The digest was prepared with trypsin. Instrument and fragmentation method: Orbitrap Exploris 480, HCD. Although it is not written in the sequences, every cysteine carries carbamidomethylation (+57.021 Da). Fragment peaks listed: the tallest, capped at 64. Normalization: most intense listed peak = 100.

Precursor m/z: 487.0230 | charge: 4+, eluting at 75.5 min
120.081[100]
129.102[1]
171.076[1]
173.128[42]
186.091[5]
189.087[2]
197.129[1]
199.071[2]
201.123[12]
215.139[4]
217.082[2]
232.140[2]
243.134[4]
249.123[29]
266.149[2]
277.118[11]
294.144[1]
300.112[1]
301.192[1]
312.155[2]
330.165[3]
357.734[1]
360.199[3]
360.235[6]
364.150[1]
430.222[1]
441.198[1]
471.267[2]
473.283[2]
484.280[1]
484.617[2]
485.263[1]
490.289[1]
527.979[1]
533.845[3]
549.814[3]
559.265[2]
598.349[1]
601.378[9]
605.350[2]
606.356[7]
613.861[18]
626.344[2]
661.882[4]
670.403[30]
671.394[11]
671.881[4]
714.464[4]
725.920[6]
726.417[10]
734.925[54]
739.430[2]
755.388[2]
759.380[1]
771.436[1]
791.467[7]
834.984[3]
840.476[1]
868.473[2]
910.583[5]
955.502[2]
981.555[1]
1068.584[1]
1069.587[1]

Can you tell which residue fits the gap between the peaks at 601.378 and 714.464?
The gap amounts to 113.086; the matching residue is leucine or isoleucine (L/I) at residue mass 113.084.

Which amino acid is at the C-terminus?
Lysine, i.e. K.

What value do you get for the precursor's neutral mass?
Taking the proton mass 1.00728 off the m/z and then multiplying by 4 gives 1944.063 Da.

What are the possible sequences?
* FESLELCRPVLLQGRK - confident, 99%

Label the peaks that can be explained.
m/z 120.08: imm F
m/z 129.10: y1-H2O
m/z 173.13: internal-SL-CO
m/z 189.09: internal-ES-CO
m/z 197.13: internal-PV
m/z 199.07: internal-ES-H2O
m/z 201.12: internal-SL
m/z 215.14: internal-LE-CO
m/z 217.08: internal-ES
m/z 243.13: internal-LE
m/z 249.12: a2
m/z 277.12: b2
m/z 301.19: y5²⁺
m/z 312.16: internal-ESL-H2O
m/z 330.17: internal-ESL
m/z 357.73: y6²⁺
m/z 360.24: y3
m/z 364.15: b3
m/z 430.22: internal-LCR
m/z 471.27: y4-NH3
m/z 490.29: y12³⁺
m/z 527.98: y13³⁺
m/z 533.85: y9²⁺
m/z 559.27: internal-ELCR
m/z 601.38: y5
m/z 605.35: y10-NH3²⁺
m/z 613.86: y10²⁺
m/z 670.40: y11²⁺
m/z 714.46: y6
m/z 725.92: y12-H2O²⁺
m/z 726.42: y12-NH3²⁺
m/z 734.93: y12²⁺
m/z 791.47: y13²⁺
m/z 834.98: y14²⁺
m/z 910.58: y8

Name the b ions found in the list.
b2 and b3.

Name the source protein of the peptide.
Clathrin heavy chain (LOC113493842, A0A7E5VH70), residues 437 to 452.

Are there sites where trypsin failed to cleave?
Missed after R15; count 1.